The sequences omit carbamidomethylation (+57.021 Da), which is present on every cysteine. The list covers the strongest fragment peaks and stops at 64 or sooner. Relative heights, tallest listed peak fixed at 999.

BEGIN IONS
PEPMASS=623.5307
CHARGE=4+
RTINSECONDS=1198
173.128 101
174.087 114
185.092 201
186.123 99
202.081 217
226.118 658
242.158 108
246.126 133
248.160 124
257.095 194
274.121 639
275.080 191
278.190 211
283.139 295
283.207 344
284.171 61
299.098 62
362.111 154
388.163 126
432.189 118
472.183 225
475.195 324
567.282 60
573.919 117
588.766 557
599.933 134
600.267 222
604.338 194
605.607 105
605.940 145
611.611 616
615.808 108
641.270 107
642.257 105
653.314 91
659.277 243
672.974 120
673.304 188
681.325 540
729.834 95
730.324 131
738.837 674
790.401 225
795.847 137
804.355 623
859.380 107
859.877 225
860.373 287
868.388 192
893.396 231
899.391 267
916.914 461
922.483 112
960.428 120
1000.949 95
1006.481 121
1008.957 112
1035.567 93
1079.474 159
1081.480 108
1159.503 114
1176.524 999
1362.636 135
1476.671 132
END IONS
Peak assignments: [(1176.52, "y10"), (738.84, "y13(2+)"), (226.12, "int PQ"), (274.12, "b2"), (804.36, "y14(2+)"), (611.61, "y16(3+)"), (588.77, "y10(2+)"), (681.33, "y12(2+)"), (916.91, "y16(2+)"), (475.20, "b4"), (860.37, "y15-NH3(2+)+i"), (659.28, "b6"), (859.88, "y15-NH3(2+)"), (790.40, "y7"), (472.18, "int PQMN[Deamidated]"), (202.08, "int NS"), (185.09, "int SP"), (604.34, "y5"), (868.39, "y15(2+)"), (275.08, "int CN"), (673.30, "y18(3+)+i"), (1079.47, "y9"), (362.11, "int CNS"), (795.85, "y14-NH3(2+)"), (246.13, "a2"), (1476.67, "y13"), (730.32, "y13-NH3(2+)"), (388.16, "b3"), (248.16, "y2"), (672.97, "y18(3+)"), (960.43, "y17(2+)"), (432.19, "int MN[Deamidated]GK"), (174.09, "int NS-CO"), (1159.50, "y10-NH3"), (1008.96, "y18(2+)"), (641.27, "b6-H2O"), (859.38, "y15-H2O(2+)"), (642.26, "b6-NH3"), (186.12, "int GK"), (729.83, "y13-H2O(2+)")]
First choice: LCNSPSPQMN[Deamidated]GKPCEGEARETK, 99%
Elemental formula: C99H163N31O38S3
Theoretical neutral mass: 2490.0937 Da
Matched intensity: 75%
Protein's organism: Homo sapiens
Precursor neutral mass: 2490.094 Da
Residues whose order the peaks leave open: L1-C2, G11-K12, C14-E15, G16-E17, A18-E20, T21-K22

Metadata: Sample source (organism): Homo sapiens. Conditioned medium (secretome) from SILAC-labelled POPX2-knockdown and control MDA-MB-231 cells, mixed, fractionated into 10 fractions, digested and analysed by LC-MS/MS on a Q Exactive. The sample: strain: MDA-MB-231; material: conditioned medium (secretome); method: SILAC, Q Exactive. The protein sample was treated with trypsin for digestion. Fragmented by HCD.